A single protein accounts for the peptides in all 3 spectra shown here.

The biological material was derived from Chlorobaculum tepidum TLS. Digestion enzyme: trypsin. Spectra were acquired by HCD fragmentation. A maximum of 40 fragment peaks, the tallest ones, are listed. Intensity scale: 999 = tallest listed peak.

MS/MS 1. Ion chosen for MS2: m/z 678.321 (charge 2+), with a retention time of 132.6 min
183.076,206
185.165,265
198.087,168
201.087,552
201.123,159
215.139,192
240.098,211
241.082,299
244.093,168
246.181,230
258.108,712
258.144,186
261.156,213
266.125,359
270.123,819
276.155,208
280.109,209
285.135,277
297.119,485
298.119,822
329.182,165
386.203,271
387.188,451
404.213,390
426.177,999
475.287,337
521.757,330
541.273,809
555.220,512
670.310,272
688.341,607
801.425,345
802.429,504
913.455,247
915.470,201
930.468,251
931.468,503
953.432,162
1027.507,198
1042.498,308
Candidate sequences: {"(-17.03)-QWQELFHQEK": "99%"}
Labelled peaks: {"240.098": "int(QE-H2O)", "258.108": "int(QE)", "258.144": "y2-H2O", "266.125": "int(HQ)", "270.123": "a2", "276.155": "y2", "280.109": "b2-H2O", "285.135": "int(FH)", "298.119": "b2", "386.203": "y3-H2O", "387.188": "y3-NH3", "404.213": "y3", "426.177": "b3", "541.273": "y4", "555.220": "b4", "688.341": "y5", "801.425": "y6", "930.468": "y7"}

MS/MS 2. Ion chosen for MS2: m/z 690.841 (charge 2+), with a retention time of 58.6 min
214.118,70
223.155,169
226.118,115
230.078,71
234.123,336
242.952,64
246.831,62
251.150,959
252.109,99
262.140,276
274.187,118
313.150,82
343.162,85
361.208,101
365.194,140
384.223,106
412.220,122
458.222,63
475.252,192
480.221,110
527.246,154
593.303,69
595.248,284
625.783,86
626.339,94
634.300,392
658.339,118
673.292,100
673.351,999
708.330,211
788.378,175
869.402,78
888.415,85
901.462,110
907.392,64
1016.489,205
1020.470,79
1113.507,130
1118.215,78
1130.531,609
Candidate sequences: {"IHNDIDPTNVDK": "99%"}
Labelled peaks: {"214.118": "int(NV)", "223.155": "a2", "230.078": "int(ND)", "251.150": "b2", "252.109": "int(HN)", "262.140": "y2", "313.150": "int(PTN)", "343.162": "int(NDI)", "361.208": "y3", "365.194": "b3", "412.220": "int(PTNV)", "458.222": "y4-NH3", "475.252": "y4", "480.221": "b4", "527.246": "int(PTNVD)", "593.303": "b5", "625.783": "y11-NH3(2+)", "634.300": "y11(2+)", "673.351": "y6", "708.330": "b6", "788.378": "y7", "888.415": "b8-H2O", "901.462": "y8", "1016.489": "y9", "1020.470": "b9", "1113.507": "y10-NH3", "1130.531": "y10"}

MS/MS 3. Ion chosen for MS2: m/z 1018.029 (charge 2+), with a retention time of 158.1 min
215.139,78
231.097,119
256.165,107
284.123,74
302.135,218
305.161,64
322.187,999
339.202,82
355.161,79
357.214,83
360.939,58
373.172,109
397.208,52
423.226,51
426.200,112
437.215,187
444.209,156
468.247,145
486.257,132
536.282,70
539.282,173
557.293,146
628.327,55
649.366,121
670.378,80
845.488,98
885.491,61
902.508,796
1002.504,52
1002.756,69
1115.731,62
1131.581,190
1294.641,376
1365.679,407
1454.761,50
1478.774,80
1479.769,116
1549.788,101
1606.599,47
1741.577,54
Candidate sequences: {"AAITEALAYNDGPVLVDFR": "99%"}
Labelled peaks: {"215.139": "int(IT)", "231.097": "int(TE)", "256.165": "b3", "284.123": "int(TEA-H2O)", "302.135": "int(TEA)", "305.161": "y2-NH3", "322.187": "y2", "339.202": "b4-H2O", "357.214": "b4", "437.215": "y3", "468.247": "b5-H2O", "486.257": "b5", "536.282": "y4", "539.282": "b6-H2O", "557.293": "b6", "649.366": "y5", "670.378": "b7", "845.488": "y7", "885.491": "y8-NH3", "902.508": "y8", "1131.581": "y10", "1294.641": "y11", "1365.679": "y12", "1478.774": "y13", "1479.769": "y13 M+1", "1549.788": "y14"}

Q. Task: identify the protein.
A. Acetolactate synthase (ilvB, Q8KER5).

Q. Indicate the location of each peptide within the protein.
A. IHNDIDPTNVDK (303-314), QWQELFHQEK (480-489), AAITEALAYNDGPVLVDFR (524-542).

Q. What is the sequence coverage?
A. Residues covered: 41; residues in the protein: 573; coverage: 7%.